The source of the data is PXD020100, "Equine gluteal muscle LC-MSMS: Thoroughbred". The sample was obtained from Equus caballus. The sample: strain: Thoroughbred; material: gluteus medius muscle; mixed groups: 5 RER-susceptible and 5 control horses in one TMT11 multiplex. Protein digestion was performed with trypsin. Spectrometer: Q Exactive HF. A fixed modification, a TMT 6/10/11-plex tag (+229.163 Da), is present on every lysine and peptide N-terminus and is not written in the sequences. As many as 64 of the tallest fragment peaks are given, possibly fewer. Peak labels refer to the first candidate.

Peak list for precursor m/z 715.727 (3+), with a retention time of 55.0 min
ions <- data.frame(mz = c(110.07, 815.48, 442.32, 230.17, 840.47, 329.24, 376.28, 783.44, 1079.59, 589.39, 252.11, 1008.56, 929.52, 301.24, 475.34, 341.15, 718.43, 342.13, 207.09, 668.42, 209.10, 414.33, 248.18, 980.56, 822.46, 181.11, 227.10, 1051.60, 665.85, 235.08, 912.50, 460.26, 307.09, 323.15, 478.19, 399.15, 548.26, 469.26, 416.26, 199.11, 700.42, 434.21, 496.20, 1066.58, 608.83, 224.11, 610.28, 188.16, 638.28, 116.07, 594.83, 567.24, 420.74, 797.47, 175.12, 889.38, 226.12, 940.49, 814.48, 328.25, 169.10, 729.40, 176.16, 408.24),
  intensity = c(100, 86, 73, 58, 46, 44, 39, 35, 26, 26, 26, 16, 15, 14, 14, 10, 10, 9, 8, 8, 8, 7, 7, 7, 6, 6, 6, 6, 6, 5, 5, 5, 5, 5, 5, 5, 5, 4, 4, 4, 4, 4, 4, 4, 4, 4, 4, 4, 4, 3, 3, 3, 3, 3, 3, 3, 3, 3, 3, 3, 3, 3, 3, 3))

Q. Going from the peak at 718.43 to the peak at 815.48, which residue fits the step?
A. The gap equals 97.05 and corresponds to proline (P), which has a residue mass of 97.05.

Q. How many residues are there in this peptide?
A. Its length is 16 residues.

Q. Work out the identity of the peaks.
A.
* 376.28 = y1
* 475.34 = y2
* 589.39 = y3
* 718.43 = y4
* 815.48 = y5
* 408.24 = y5^2
* 929.52 = y6
* 1066.58 = y7
* 329.24 = b1
* 442.32 = b2
* 668.42 = b4
* 783.44 = b5
* 840.47 = b6
* 1008.56 = b8
* 1079.59 = b9
* 608.83 = b10^2
* 665.85 = b11^2
* 700.42 = y4-H2O
* 797.47 = y5-H2O
* 912.50 = y6-NH3
* 822.46 = b6-H2O
* 301.24 = a1
* 414.33 = a2
* 980.56 = a8
* 1051.60 = a9
* 169.10 = int PA
* 181.11 = int AH-CO
* 199.11 = int PE-CO
* 209.10 = int AH
* 224.11 = int HN-CO
* 226.12 = int GPA
* 227.10 = int PE
* 252.11 = int HN
* 323.15 = int AHN
* 341.15 = int NPE
* 342.13 = int PED
* 399.15 = int PEDG
* 496.20 = int PEDGP
* 567.24 = int PEDGPA
* 110.07 = imm H
* 230.17 = intact tag

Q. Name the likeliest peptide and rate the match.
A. VIPEDGPAAHNPENVK
Conf.: 0.99